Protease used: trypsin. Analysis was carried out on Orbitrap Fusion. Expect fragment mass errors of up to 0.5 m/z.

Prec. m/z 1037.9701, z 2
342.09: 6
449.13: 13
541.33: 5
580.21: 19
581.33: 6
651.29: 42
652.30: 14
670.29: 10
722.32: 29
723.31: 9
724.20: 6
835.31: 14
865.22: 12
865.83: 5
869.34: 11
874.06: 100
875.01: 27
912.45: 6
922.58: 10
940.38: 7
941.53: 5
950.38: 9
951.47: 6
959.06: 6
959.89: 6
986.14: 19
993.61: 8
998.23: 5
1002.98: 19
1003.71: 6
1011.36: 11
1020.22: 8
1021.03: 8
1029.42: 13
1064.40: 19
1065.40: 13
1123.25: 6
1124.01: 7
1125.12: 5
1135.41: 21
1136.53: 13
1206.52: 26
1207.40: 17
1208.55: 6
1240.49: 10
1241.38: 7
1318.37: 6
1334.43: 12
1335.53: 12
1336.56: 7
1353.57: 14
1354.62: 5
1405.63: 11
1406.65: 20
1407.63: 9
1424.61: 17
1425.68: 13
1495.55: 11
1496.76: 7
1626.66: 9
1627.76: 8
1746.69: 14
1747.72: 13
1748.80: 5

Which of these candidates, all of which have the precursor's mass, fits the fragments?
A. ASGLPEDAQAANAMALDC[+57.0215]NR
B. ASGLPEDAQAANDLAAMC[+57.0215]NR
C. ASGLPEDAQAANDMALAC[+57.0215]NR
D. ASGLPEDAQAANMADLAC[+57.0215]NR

B = ASGLPEDAQAANDLAAMC[+57.0215]NR.

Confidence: very strong
Interpreted peaks: 874.06 [y16²⁺], 651.29 [y5], 722.32 [y6], 1206.52 [y11], 1135.41 [y10], 1406.65 [b15-H2O], 1064.40 [y9], 580.21 [y4], 1424.61 [b15], 1207.40 [y11 M+1], 835.31 [y7], 1746.69 [y16], 1353.57 [b14], 1747.72 [y16 M+1], 1136.53 [y10 M+1], 1425.68 [b15 M+1], 1065.40 [y9 M+1], 449.13 [y3], 1335.53 [b14-H2O], 1334.43 [y12], 1011.36 [b11], 869.34 [b9], 1405.63 [y13], 1495.55 [b16], 670.29 [b7], 1240.49 [b13], 1626.66 [b17], 950.38 [y8], 1627.76 [b17 M+1], 1241.38 [b13 M+1], 940.38 [b10], 951.47 [y8 M+1], 912.45 [a10], 959.06 [y18²⁺], 581.33 [y4 M+1], 1354.62 [b14 M+1], 941.53 [b10 M+1]